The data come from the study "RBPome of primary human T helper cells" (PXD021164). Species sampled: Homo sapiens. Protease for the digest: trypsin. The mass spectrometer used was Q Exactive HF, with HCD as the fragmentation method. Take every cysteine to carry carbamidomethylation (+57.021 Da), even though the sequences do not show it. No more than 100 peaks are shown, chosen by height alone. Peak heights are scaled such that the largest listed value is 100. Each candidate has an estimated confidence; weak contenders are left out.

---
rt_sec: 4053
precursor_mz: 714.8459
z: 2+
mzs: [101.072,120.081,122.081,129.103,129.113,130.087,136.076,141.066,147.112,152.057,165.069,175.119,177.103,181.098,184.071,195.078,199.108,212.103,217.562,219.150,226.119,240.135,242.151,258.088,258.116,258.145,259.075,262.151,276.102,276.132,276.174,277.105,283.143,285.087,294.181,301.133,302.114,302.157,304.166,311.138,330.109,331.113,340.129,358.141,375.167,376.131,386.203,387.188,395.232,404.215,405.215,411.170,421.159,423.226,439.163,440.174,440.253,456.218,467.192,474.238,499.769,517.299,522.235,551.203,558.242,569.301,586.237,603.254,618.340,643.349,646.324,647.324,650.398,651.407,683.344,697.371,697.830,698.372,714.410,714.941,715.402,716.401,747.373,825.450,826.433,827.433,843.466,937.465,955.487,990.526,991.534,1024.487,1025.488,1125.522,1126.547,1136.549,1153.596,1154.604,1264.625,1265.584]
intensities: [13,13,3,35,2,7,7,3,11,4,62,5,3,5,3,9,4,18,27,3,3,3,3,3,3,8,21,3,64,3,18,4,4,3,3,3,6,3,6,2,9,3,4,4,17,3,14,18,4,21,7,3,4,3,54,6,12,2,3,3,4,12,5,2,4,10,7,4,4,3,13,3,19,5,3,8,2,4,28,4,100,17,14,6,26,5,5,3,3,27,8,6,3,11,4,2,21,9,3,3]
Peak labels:
147.112	y1 +K
404.215	y3 +QE
517.299	y4 +I
618.340	y5 +T
843.466	y7 +QP
990.526	y8 +F
1153.596	y9 +Y
276.102	b2 +M(ox)Q
439.163	b3 +Y
586.237	b4 +F
129.103	y1-H2O
130.087	y1-NH3
258.145	y2-H2O
386.203	y3-H2O
387.188	y3-NH3
825.450	y7-H2O
826.433	y7-NH3
1136.549	y9-NH3
1264.625	y10-NH3
212.103	b2-CH4SO
258.088	b2-H2O
259.075	b2-NH3
375.167	b3-CH4SO
421.159	b3-H2O
522.235	b4-CH4SO
411.170	a3
558.242	a4
181.098	internal PT-H2O
199.108	internal PT
226.119	internal QP
242.151	internal IQ
283.143	internal YF-CO
311.138	internal YF
440.253	internal QPTI
474.238	internal FQPT
101.072	immonium Q
120.081	immonium F
136.076	immonium Y
277.105	b2 isotope
405.215	y3 isotope
827.433	y7-NH3 isotope
991.534	y8 isotope
1154.604	y9 isotope
Ranked matches:
#1 M(ox)QYFQPTIQEK - confident
Mass error: +1.2 ppm
Cleavages seen: 7 of 10
Source protein: 5'-3' exoribonuclease 1 (XRN1, Q8IZH2)
Taxon: Homo sapiens
Stretches of unproven order: M1-Q2, Q5-P6, Q9-E10